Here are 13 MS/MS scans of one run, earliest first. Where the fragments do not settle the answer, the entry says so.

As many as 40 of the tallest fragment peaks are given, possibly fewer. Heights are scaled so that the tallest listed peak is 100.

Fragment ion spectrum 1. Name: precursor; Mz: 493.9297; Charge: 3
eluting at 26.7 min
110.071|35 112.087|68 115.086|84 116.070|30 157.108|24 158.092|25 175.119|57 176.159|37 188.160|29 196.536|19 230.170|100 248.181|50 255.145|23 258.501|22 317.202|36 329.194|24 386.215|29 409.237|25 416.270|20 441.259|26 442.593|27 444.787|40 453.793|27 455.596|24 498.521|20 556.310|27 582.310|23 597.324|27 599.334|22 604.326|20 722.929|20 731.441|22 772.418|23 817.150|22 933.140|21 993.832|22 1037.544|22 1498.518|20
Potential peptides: no confident match

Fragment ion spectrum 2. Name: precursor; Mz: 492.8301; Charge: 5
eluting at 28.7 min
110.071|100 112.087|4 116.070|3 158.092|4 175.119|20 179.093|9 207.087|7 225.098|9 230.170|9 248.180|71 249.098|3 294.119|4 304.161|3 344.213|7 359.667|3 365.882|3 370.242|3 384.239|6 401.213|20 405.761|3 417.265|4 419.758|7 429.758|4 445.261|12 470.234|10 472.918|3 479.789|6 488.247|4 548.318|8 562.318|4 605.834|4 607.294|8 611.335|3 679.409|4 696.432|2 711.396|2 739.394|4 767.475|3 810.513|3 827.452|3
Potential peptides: no reliable match

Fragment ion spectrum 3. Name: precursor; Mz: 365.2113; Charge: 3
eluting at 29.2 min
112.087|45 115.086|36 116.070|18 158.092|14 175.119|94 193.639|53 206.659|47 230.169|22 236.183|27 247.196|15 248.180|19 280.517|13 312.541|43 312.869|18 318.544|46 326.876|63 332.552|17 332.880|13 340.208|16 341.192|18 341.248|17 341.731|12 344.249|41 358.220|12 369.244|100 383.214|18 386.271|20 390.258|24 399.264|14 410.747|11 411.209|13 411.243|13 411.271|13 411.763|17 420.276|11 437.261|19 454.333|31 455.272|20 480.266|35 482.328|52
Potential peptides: no reliable match

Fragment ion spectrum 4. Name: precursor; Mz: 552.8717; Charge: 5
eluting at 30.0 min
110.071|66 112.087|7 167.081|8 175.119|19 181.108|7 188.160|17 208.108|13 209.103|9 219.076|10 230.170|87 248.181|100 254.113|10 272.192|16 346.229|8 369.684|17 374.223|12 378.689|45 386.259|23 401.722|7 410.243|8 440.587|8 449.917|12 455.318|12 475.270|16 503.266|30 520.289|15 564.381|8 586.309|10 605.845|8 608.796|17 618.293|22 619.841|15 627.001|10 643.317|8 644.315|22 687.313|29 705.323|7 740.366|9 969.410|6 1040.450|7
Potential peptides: no reliable match

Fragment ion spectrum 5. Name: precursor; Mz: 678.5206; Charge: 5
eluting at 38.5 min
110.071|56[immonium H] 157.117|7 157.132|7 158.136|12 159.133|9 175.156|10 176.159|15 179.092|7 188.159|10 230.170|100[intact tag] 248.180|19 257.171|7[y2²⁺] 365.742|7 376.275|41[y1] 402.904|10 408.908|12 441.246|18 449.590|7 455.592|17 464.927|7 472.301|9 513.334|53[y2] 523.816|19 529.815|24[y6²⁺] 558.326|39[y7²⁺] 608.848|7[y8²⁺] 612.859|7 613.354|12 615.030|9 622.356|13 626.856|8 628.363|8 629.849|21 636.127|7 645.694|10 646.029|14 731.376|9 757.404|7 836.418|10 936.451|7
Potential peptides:
1. (+229.16)-NIM(+15.99)DT(+79.97)LTFS(+79.97)IYNHGC(+57.02)TGLFERHK(+229.16) (0.15)
2. (+229.16)-NIM(+15.99)DT(+79.97)LT(+79.97)FSIYNHGC(+57.02)TGLFERHK(+229.16) (0.10)
3. (+229.16)-NIM(+15.99)DT(+79.97)LTFSIY(+79.97)NHGC(+57.02)TGLFERHK(+229.16) (0.10)
The site of the modification is ambiguous.

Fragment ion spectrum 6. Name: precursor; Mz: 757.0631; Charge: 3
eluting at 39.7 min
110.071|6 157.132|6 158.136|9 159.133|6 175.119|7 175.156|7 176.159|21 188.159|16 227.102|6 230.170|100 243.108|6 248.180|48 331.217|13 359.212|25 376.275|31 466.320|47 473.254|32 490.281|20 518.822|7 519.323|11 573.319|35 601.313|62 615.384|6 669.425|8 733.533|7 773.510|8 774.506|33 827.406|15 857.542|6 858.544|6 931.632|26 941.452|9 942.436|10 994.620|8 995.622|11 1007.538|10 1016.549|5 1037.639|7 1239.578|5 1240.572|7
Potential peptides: not identified

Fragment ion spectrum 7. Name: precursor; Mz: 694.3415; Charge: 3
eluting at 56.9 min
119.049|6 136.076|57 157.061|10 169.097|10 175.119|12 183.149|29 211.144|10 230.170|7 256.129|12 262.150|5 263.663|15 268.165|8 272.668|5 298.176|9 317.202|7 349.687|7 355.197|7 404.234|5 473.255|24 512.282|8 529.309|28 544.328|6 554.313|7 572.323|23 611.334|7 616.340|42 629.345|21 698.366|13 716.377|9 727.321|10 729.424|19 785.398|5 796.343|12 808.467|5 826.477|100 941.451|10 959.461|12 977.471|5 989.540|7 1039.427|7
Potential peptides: no confident match

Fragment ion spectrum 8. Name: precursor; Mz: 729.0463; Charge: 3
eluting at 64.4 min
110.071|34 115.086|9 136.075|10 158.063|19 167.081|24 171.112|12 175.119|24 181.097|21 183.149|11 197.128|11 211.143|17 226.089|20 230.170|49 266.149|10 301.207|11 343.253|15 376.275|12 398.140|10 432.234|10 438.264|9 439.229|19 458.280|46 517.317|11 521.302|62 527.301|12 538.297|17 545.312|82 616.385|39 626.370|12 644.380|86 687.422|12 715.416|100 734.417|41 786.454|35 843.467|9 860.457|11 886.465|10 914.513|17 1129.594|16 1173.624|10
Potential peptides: unassigned

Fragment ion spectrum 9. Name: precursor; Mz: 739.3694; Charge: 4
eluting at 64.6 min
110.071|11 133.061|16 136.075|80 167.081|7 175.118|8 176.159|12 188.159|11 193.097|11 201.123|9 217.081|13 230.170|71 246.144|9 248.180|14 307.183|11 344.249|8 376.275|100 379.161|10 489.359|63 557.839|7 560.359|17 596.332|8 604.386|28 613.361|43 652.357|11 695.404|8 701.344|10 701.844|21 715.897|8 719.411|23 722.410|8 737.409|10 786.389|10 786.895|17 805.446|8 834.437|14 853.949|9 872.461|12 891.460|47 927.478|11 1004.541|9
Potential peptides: no peptide assigned

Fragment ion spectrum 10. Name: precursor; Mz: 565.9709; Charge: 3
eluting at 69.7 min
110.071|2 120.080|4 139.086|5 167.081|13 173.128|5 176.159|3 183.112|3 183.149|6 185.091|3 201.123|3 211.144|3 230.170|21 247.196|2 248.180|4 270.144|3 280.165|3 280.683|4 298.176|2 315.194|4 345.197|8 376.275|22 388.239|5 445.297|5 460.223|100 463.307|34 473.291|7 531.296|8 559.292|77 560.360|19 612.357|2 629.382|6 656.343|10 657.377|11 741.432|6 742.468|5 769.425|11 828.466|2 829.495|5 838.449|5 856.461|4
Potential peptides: unknown

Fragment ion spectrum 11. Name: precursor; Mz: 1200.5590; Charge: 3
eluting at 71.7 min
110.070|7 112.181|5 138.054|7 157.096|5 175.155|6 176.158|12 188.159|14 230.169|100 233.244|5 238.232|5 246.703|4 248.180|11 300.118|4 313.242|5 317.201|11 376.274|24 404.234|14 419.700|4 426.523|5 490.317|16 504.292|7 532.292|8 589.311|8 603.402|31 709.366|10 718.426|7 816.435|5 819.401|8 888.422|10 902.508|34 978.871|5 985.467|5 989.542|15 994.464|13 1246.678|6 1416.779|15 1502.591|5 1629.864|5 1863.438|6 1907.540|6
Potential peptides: not identified

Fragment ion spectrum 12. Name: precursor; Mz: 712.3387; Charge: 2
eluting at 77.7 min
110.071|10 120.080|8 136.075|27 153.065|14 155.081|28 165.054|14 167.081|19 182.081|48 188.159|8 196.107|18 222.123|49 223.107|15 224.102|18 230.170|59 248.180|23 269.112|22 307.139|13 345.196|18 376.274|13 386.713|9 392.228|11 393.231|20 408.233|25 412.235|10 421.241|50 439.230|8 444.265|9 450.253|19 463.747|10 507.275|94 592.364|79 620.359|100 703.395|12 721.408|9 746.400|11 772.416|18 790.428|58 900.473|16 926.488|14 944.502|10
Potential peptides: none found

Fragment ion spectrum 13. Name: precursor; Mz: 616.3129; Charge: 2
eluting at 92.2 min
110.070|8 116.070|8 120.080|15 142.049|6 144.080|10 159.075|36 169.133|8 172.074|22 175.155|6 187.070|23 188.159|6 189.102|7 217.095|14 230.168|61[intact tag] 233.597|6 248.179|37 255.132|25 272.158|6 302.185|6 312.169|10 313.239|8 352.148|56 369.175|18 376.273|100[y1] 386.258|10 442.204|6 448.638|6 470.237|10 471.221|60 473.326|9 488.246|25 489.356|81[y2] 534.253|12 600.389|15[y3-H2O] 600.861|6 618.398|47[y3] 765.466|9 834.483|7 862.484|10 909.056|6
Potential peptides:
1. (+42.01)-GYS(+79.97)ALEIK(+229.16) (0.25)

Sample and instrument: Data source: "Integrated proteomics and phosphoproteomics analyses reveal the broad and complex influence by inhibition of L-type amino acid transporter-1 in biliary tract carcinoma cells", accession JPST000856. Source species: Homo sapiens. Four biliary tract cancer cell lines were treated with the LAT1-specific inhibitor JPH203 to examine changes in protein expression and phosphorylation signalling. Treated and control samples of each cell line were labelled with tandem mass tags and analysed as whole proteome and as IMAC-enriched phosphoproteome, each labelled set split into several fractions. Protease used: trypsin. MS/MS acquired on Q Exactive.